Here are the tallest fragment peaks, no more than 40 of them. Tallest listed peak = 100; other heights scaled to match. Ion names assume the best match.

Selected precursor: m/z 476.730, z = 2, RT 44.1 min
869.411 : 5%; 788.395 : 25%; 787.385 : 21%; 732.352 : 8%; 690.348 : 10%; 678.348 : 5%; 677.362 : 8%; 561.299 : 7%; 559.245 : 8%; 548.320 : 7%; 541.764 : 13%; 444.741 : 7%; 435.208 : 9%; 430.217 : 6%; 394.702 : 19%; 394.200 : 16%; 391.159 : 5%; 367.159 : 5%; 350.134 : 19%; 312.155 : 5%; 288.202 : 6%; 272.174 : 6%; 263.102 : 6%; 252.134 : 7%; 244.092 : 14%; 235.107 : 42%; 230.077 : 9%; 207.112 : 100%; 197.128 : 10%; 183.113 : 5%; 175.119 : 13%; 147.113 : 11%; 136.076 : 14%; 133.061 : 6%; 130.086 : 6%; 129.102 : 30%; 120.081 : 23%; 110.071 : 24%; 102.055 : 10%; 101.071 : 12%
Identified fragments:
ion	m/z
imm(Q)	101.07
imm(E)	102.06
imm(Y)	136.08
y1	175.12
y2	272.17
y6-NH3++	394.70
y4	548.32
y5	677.36
y6-NH3	788.40
Sequence: M[+15.9949]QEYLPR
ID confidence: very high, 98%
Modifications: oxidation on M1
Chemical formula: C41H65N11O13S
Calculated monoisotopic mass: 951.4484 Da
Matched intensity: 20%
Bond coverage: 4 of 6
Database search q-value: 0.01
Neutral mass: 951.445 Da
Order taken from the database: M1-Q2, Y4-L5

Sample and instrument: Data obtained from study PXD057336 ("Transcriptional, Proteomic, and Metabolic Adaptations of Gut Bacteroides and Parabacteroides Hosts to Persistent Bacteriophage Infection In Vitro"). Digestion enzyme: trypsin. Fragment spectra were generated by HCD and measured on Orbitrap Exploris 480.